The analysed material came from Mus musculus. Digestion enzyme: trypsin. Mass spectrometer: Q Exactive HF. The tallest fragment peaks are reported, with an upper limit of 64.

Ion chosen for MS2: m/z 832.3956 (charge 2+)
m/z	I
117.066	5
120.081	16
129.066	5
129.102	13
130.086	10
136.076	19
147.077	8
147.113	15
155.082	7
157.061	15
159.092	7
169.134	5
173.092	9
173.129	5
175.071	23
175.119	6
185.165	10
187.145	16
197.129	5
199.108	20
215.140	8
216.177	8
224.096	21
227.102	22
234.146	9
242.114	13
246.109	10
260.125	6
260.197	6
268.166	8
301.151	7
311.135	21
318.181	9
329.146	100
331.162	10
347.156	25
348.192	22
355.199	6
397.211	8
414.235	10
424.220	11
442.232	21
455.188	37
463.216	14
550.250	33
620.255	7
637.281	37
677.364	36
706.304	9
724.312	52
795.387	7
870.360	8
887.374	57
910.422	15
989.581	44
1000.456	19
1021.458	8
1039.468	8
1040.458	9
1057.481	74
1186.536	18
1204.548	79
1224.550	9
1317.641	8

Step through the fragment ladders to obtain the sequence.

Converting the precursor at m/z 832.3956 (2+) to neutral mass gives 1662.777 Da.

y ions, from the C-terminus, starting at water plus a proton (19.018):
y1 147.113: +128.095 = K
y2 234.146: +87.033 = S
y3 348.192: +114.046 = N
y4 463.216: +115.024 = D
y5 550.250: +87.034 = S
y6 637.281: +87.031 = S
y7 724.312: +87.031 = S
y8 887.374: +163.062 = Y
y9 1000.456: +113.082 = L/I
y10 1057.481: +57.025 = G
y11 1204.548: +147.067 = F
y12 1317.641: +113.093 = L/I
Whole peptide (MH+) minus the last y ion: 346.14 = a gap, not read here

The b-ion series, read from the N-terminus, with a start of 1.007 (one proton):
b2 175.071: +174.064 = possibly S + S
b3 246.109: +71.038 = A
b4 347.156: +101.047 = T

What the steps support is <174.064>ATLFGLYSSSDNSK; they leave the rest open. L is written for L/I.

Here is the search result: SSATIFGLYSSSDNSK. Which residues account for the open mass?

174.064: SS, 174.064 by calculation
Calculated mass 1662.774 Da; observed 1662.777 Da.

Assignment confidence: 99%
Assignments:
* 147.113 = y1
* 234.146 = y2
* 348.192 = y3
* 463.216 = y4
* 550.250 = y5
* 637.281 = y6
* 724.312 = y7
* 887.374 = y8
* 1000.456 = y9
* 1057.481 = y10
* 1204.548 = y11
* 1317.641 = y12
* 175.071 = b2
* 246.109 = b3
* 347.156 = b4
* 129.102 = y1-H2O
* 130.086 = y1-NH3
* 331.162 = y3-NH3
* 620.255 = y6-NH3
* 706.304 = y7-H2O
* 1039.468 = y10-H2O
* 1040.458 = y10-NH3
* 1186.536 = y11-H2O
* 157.061 = b2-H2O
* 329.146 = b4-H2O
* 442.232 = b5-H2O
* 147.077 = a2
* 155.082 = AT-H2O internal
* 173.092 = AT internal
* 187.145 = TI-CO internal
* 197.129 = TI-H2O internal
* 215.140 = TI internal
* 242.114 = SAT-H2O internal
* 260.125 = SAT internal
* 318.181 = IFG internal
* 120.081 = Imm-F
* 136.076 = Imm-Y